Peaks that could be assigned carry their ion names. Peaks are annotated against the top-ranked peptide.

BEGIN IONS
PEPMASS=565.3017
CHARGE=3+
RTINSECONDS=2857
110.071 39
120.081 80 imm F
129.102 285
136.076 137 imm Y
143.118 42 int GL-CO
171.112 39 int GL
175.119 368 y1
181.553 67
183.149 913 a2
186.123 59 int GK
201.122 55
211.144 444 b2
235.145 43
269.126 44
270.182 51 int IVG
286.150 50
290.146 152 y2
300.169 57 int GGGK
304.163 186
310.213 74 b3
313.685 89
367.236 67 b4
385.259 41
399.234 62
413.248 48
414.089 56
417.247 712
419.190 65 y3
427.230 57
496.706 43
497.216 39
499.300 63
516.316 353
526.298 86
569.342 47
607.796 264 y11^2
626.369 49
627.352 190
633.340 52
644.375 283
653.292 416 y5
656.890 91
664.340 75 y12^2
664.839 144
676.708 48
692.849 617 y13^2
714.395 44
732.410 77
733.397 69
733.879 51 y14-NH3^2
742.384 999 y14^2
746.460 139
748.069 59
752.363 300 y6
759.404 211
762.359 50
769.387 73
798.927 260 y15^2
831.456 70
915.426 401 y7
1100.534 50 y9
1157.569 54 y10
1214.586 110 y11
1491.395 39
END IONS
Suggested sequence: PIVGLGGGKYVSFEDR
Reliability: 0.99
Modified residues: none; Backbone bonds with an ion: 13 of 15; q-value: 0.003; Protein match: Four and a half LIM domains protein 3 (FHL3, Q13643); Observed mass: 1692.883 Da

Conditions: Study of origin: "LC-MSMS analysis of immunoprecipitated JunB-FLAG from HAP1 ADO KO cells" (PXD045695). Material from Homo sapiens was analysed. Experimental condition: strain: HAP1; material: cells; genotype: ADO knockout, transfected with JUNB-FLAG plasmid; health: chronic myelogenous leukemia derived cell line; treatment: non-targeting control siRNA; dose: 25 nM siRNA; medium: IMDM; extract: JUNB-FLAG immunoprecipitation (Flag-Trap), Arg-C digest. Measured on Orbitrap Eclipse (HCD).